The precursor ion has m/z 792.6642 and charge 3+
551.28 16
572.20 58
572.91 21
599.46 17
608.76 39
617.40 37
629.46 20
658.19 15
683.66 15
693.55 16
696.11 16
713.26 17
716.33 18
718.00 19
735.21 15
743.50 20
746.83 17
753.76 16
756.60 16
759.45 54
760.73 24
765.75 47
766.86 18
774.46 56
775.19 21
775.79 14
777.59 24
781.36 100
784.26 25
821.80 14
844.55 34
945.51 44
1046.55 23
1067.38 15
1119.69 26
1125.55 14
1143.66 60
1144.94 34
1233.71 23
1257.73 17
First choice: no confident match
Neutral mass: 2374.971 Da

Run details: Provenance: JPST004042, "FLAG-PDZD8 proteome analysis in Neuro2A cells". Sample organism: Mus musculus. Recorded for this sample: strain: Neuro2A; material: cells; extract: anti-FLAG immunoprecipitate, SDS-PAGE separated. The digest was prepared with trypsin. MS instrument: LTQ Orbitrap. Fragments were measured at unit resolution, so match them within 0.5 m/z.